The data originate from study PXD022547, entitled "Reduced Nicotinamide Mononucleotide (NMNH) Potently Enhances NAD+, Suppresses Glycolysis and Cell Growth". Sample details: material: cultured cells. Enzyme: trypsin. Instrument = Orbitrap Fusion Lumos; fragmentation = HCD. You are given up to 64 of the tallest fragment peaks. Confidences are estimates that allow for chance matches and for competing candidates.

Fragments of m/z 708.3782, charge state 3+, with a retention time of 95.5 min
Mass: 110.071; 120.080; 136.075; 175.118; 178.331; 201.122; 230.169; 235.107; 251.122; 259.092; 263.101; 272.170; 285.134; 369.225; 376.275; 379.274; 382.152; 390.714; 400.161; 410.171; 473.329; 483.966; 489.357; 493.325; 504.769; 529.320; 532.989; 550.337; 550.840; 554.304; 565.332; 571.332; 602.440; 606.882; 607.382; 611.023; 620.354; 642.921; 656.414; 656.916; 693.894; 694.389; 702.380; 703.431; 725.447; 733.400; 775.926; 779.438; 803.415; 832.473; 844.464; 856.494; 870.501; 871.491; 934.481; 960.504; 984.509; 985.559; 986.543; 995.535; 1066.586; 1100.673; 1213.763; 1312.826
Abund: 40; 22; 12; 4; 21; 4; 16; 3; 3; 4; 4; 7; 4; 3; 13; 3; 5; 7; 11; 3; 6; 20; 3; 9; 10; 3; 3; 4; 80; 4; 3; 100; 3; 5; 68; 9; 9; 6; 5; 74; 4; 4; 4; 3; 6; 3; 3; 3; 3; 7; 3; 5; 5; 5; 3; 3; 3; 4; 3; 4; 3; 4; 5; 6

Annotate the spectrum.
b3²⁺ (379.27); b5²⁺ (493.33); b6 (1100.67); b6²⁺ (550.84); b7 (1213.76); b7²⁺ (607.38); b8 (1312.83); b8²⁺ (656.92); b9²⁺ (725.45); b11²⁺ (856.49); b13-H2O²⁺ (986.54); prec-H2O³⁺ (702.38); FD-CO internal (235.11); FD internal (263.10); HF internal (285.13); HFD internal (400.16); FDF internal (410.17); immonium H (110.07); immonium F (120.08); tag ion (230.17)

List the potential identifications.
[TMT6plex]-K[TMT6plex]LGIDDLVHFDFMD [98%]

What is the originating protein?
ATP-dependent RNA helicase DHX15 (DHX15, O43143), residues 516 to 529.

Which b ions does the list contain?
b3, b5, b6, b7, b8, b9 and b11.